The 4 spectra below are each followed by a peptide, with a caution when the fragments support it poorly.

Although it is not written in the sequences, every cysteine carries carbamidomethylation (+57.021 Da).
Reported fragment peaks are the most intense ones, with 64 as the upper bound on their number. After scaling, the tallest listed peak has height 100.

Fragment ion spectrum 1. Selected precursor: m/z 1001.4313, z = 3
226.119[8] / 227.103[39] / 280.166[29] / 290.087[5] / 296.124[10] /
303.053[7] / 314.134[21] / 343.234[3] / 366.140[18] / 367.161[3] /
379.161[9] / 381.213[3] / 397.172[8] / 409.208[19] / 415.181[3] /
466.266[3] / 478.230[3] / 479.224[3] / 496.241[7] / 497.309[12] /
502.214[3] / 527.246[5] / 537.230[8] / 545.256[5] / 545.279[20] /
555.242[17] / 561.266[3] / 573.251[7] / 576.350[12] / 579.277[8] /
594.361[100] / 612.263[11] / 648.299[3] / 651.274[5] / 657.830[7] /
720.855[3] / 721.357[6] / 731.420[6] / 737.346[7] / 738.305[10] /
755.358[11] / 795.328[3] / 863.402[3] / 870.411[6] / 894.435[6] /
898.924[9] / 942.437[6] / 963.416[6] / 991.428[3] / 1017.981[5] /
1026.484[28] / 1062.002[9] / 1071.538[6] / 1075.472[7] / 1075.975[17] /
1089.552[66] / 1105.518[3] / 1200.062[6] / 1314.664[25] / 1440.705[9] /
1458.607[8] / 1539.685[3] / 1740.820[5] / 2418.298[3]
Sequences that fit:
1) S[Phospho]LPESTSAPASGPSDGS[Phospho]PQPCTHPPGPVK: 85%
2) SLPES[Phospho]TSAPASGPSDGS[Phospho]PQPCTHPPGPVK: 5%
Modifications: phosphorylation on S1 and phosphorylation on S17
Formula: C120H190N34O50P2S
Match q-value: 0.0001
From protein: NF-kappa-B inhibitor epsilon (NFKBIE, O00221)
Organism: Homo sapiens
Measured neutral mass: 3001.272 Da
Order not shown by the fragments: S1-A8, P9-A10, S11-S17, P18-Q19, P20-T22, P25-G26, P27-K29
Fragment annotation, assuming the first:
| m/z | ion |
|---|---|
| 343.23 | y3 |
| 497.31 | y5 |
| 594.36 | y6 |
| 731.42 | y7 |
| 1089.55 | y10 |
| 545.28 | y10++ |
| 1314.66 | y12 |
| 657.83 | y12++ |
| 991.43 | y19++ |
| 1075.47 | y21++ |
| 1071.54 | y10-H2O |
| 1440.71 | y14-H3PO4 |
| 720.86 | y14-H3PO4++ |
| 870.41 | y17-H3PO4++ |
| 898.92 | y18-H3PO4++ |
| 942.44 | y19-H3PO4++ |
| 1026.48 | y21-H3PO4++ |
| 1062.00 | y22-H3PO4++ |
| 1105.52 | y23-H3PO4++ |
| 280.17 | b3-H3PO4 |
| 409.21 | b4-H3PO4 |
| 496.24 | b5-H3PO4 |
| 755.36 | b8-H3PO4 |
| 226.12 | int. PQ |
| 227.10 | int. PE |
| 296.12 | int. PES-H2O |
| 314.13 | int. PES |
| 415.18 | int. PEST |
| 502.21 | int. PESTS |
| 573.25 | int. PESTSA |
| 1075.98 | y21++ iso1 |

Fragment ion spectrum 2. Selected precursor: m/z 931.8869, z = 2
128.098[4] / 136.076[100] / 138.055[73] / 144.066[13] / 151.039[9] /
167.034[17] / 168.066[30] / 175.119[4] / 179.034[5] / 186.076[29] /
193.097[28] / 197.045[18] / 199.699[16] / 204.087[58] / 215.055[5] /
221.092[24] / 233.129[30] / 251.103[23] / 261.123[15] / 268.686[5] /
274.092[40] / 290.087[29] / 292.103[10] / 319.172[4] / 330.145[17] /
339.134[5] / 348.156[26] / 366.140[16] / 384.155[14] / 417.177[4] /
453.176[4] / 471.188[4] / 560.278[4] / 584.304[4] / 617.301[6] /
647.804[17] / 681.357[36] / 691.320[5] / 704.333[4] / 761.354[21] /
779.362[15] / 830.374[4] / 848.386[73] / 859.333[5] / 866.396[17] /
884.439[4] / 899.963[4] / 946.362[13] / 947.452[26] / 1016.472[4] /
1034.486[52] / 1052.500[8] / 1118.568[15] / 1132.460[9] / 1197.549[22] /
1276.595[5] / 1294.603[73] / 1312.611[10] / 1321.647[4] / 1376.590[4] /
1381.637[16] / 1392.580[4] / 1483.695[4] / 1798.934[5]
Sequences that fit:
1) GYYSPYSVSGSGS[Phospho]TAGSR: 45%
2) GYYSPYSVSGSGST[Phospho]AGSR: 35%
3) GYYSPYSVSGSGSTAGS[Phospho]R: 15%
From protein: Plectin (PLEC, Q15149)
Organism: Homo sapiens
Measured neutral mass: 1861.759 Da
Fragment annotation, assuming the first:
| m/z | ion |
|---|---|
| 175.12 | y1 |
| 319.17 | y3 |
| 859.33 | y9 |
| 946.36 | y10 |
| 1132.46 | y12 |
| 1392.58 | y14 |
| 221.09 | b2 |
| 384.16 | b3 |
| 471.19 | b4 |
| 560.28 | y6-H3PO4 |
| 617.30 | y7-H3PO4 |
| 704.33 | y8-H3PO4 |
| 761.35 | y9-H3PO4 |
| 848.39 | y10-H3PO4 |
| 947.45 | y11-H3PO4 |
| 1034.49 | y12-H3PO4 |
| 1197.55 | y13-H3PO4 |
| 1294.60 | y14-H3PO4 |
| 647.80 | y14-H3PO4++ |
| 1381.64 | y15-H3PO4 |
| 691.32 | y15-H3PO4++ |
| 453.18 | b4-H2O |
| 193.10 | a2 |
| 233.13 | int. PY-CO |
| 251.10 | int. YS |
| 261.12 | int. PY |
| 330.15 | int. YSP-H2O |
| 348.16 | int. YSP |
| 136.08 | immonium Y |

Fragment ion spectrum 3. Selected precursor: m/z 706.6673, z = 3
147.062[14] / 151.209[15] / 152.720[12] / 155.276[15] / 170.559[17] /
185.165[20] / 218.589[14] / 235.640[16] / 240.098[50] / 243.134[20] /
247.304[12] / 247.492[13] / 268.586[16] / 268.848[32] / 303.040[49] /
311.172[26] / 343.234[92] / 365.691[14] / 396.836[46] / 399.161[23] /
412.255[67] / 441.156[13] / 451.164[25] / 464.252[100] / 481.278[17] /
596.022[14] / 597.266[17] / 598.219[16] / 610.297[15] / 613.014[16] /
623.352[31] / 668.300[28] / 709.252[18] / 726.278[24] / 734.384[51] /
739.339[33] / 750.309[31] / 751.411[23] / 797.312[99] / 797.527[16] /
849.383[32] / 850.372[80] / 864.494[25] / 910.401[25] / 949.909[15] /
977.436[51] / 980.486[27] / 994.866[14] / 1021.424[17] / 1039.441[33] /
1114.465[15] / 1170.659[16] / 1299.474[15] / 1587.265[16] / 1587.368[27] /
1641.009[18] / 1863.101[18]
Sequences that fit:
1) QM[Oxidation]GYTEAIEVIQAASS[Phospho]PVK: 95%
Modifications: oxidation on M2 and phosphorylation on S16
Formula: C88H145N22O34PS
From protein: Nuclear factor NF-kappa-B p105 subunit (NFKB1, P19838)
Organism: Homo sapiens
Measured neutral mass: 2116.980 Da
Order not shown by the fragments: Q1-E6, I11-Q12, S15-S16, P17-K19
Fragment annotation:
| m/z | ion |
|---|---|
| 343.23 | y3 |
| 597.27 | y5 |
| 668.30 | y6 |
| 739.34 | y7 |
| 980.49 | y9 |
| 726.28 | b6 |
| 797.31 | b7 |
| 910.40 | b8 |
| 1039.44 | b9 |
| 412.26 | y4-H3PO4 |
| 849.38 | y8-H2O |
| 850.37 | y8-NH3 |
| 709.25 | b6-NH3 |
| 1021.42 | b9-H2O |

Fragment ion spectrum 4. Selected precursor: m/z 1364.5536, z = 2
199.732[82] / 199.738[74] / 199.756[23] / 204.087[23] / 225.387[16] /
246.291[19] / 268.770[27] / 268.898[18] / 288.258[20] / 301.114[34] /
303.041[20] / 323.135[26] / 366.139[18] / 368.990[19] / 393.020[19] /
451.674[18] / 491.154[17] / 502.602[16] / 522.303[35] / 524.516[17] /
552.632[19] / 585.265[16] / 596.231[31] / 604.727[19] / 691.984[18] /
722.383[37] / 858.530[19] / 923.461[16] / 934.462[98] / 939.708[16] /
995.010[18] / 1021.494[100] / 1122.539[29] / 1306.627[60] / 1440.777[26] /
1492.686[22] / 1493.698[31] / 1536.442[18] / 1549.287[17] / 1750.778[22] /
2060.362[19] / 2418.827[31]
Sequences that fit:
1) [Gln->pyro-Glu]-QPNEGSS[Phospho]SQEEEGPSTSPDAESLFR: 45%
2) [Gln->pyro-Glu]-QPNEGSSS[Phospho]QEEEGPSTSPDAESLFR: 40%
From protein: Melanoma-associated antigen 4 (MAGEA4, P43358)
Organism: Homo sapiens
Measured neutral mass: 2727.093 Da
Fragment annotation, assuming the first:
| m/z | ion |
|---|---|
| 522.30 | y4 |
| 722.38 | y6 |
| 934.46 | y8 |
| 1021.49 | y9 |
| 1122.54 | y10 |
| 1306.63 | y12 |
| 1492.69 | y14 |
| 1750.78 | y16 |
| 323.14 | b3 |
| 596.23 | b6 |
| 301.11 | int. NEG |
| 1493.70 | y14 iso1 |

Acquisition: This sample is of Homo sapiens origin. The study examines how two DNA damaging agents, etoposide and hydroxyurea, change the phosphorylation of the NF-kB subunit RelA and its binding partners over time in U2OS cells. HA-tagged RelA was immunoprecipitated from cells treated for 30, 60 or 120 min or from DMSO controls, in three biological replicates, and phosphopeptides were quantified label-free. Anti-HA immunoprecipitation of HA-RelA from U2OS lysates, trypsin digestion, TiO2 phosphopeptide enrichment; nanoLC C18 80 min gradient on Q Exactive HF, DDA top 10; Progenesis QI label-free, MASCOT/Proteome Discoverer search. Experimental condition: strain: U2OS expressing HA-RelA; material: HA-RelA immunoprecipitate from cell lysate; genotype: stable HA-RelA expression; extract: TiO2 phosphopeptide enrichment; medium: DMEM with 10% fetal bovine serum. Proteins were proteolysed with trypsin. MS instrument: Q Exactive HF | fragmentation: CID.